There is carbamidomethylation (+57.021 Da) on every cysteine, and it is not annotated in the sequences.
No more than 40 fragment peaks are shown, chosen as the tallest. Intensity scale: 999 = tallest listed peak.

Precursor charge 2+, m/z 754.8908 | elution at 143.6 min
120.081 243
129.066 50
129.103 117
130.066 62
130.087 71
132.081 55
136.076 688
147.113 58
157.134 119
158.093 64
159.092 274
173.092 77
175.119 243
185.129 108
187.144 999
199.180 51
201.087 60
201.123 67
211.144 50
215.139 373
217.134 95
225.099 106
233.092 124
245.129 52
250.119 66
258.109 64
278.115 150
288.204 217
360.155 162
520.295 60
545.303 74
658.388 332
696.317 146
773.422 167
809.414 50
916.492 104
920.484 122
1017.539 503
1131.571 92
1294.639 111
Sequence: TIYNPFDIQEIR
Certainty: secure
Modified residues: none
Molecular formula: C69H105N17O21
Calculated monoisotopic mass: 1507.7671 Da
Precursor mass error: -0.0 ppm
Backbone bonds with an ion: 9 of 11
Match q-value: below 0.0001
Protein match: Lipopolysaccharide core biosynthesis glycosyl transferase (wabH, B4F126)
Species: Proteus mirabilis
Measured neutral mass: 1507.767 Da
Order not shown by the fragments: T1-I2, Q9-E10
Peaks accounted for: 120.081 [F immonium], 136.076 [Y immonium], 158.093 [y1-NH3], 175.119 [y1], 187.144 [a2], 215.139 [b2], 217.134 [int(PF-CO)], 245.129 [int(PF)], 250.119 [int(YN-CO)], 258.109 [int(QE)], 278.115 [int(YN)], 288.204 [y2], 360.155 [int(PFD)], 545.303 [y4], 658.388 [y5], 773.422 [y6], 920.484 [y7], 1017.539 [y8], 1131.571 [y9], 1294.639 [y10]

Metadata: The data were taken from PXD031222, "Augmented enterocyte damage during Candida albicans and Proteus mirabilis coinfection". Species listed for the study: Candida albicans and Proteus mirabilis HI4320. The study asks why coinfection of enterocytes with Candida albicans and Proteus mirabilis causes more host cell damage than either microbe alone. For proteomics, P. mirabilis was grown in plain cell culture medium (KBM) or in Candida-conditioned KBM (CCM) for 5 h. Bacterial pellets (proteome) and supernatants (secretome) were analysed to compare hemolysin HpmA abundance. The sample: strain: HI4320; medium: KBM cell culture medium; treatment: none (unconditioned medium); time: 5 h. The proteins were cleaved with trypsin. For these measurements the instrument was Q Exactive HF.